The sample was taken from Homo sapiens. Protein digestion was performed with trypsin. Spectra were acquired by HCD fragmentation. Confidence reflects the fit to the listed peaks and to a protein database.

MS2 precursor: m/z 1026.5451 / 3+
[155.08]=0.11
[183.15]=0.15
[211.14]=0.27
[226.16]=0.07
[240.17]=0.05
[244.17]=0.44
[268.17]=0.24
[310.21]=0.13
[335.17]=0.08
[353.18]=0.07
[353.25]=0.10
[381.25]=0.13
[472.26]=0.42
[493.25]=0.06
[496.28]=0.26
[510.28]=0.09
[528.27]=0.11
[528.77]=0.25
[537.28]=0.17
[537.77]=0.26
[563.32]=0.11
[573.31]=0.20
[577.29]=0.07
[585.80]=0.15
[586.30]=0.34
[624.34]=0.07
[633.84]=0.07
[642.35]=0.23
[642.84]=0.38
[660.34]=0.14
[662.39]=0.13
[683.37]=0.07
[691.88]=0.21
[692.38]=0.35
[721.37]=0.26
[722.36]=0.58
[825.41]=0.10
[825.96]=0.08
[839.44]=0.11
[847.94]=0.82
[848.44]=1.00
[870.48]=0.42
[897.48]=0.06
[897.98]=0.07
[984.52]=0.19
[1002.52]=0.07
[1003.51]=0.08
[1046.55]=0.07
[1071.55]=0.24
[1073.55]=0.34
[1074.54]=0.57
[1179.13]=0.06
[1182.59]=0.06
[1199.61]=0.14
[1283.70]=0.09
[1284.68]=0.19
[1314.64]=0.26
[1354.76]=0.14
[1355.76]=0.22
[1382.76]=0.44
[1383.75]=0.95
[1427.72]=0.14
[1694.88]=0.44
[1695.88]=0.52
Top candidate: RPQQPN(+0.98)PPSAPLVPGLLDQSNPLSTPMPK (very likely, 95%)
Chemical formula: C136H221N37O42S | Precursor error: +3.9 ppm | Backbone bonds with an ion: 17 of 28 | Species: Homo sapiens
Peak identities:
[155.08]=0.11 [internal-PG]
[183.15]=0.15 [internal-PL-CO]
[211.14]=0.27 [internal-PL]
[226.16]=0.07 [y2-H2O]
[240.17]=0.05 [unassigned]
[244.17]=0.44 [y2]
[268.17]=0.24 [internal-PGL]
[310.21]=0.13 [internal-PLV]
[335.17]=0.08 [unassigned]
[353.18]=0.07 [internal-PPSA]
[353.25]=0.10 [unassigned]
[381.25]=0.13 [internal-APLV]
[472.26]=0.42 [y4]
[493.25]=0.06 [b4-NH3]
[496.28]=0.26 [internal-PGLLD]
[510.28]=0.09 [b4]
[528.27]=0.11 [unassigned]
[528.77]=0.25 [b10-H2O(2+)]
[537.28]=0.17 [unassigned]
[537.77]=0.26 [b10(2+)]
[563.32]=0.11 [internal-PPSAPL]
[573.31]=0.20 [y5]
[577.29]=0.07 [b11-H2O(2+)]
[585.80]=0.15 [unassigned]
[586.30]=0.34 [b11(2+)]
[624.34]=0.07 [internal-PGLLDQ]
[633.84]=0.07 [b12-H2O(2+)]
[642.35]=0.23 [unassigned]
[642.84]=0.38 [b12(2+)]
[660.34]=0.14 [y6]
[662.39]=0.13 [unassigned]
[683.37]=0.07 [b13-H2O(2+)]
[691.88]=0.21 [unassigned]
[692.38]=0.35 [b13(2+)]
[721.37]=0.26 [unassigned]
[722.36]=0.58 [b6]
[825.41]=0.10 [unassigned]
[825.96]=0.08 [b16(2+)]
[839.44]=0.11 [y16-NH3(2+)]
[847.94]=0.82 [y16(2+)]
[848.44]=1.00 [y16(2+) iso1]
[870.48]=0.42 [y8]
[897.48]=0.06 [y17(2+)]
[897.98]=0.07 [y17(2+) iso1]
[984.52]=0.19 [y9]
[1002.52]=0.07 [unassigned]
[1003.51]=0.08 [b9]
[1046.55]=0.07 [unassigned]
[1071.55]=0.24 [y10]
[1073.55]=0.34 [unassigned]
[1074.54]=0.57 [b10]
[1179.13]=0.06 [unassigned]
[1182.59]=0.06 [y11-NH3]
[1199.61]=0.14 [y11]
[1283.70]=0.09 [unassigned]
[1284.68]=0.19 [b12]
[1314.64]=0.26 [y12]
[1354.76]=0.14 [unassigned]
[1355.76]=0.22 [a13]
[1382.76]=0.44 [unassigned]
[1383.75]=0.95 [b13]
[1427.72]=0.14 [y13]
[1694.88]=0.44 [y16]
[1695.88]=0.52 [y16 iso1]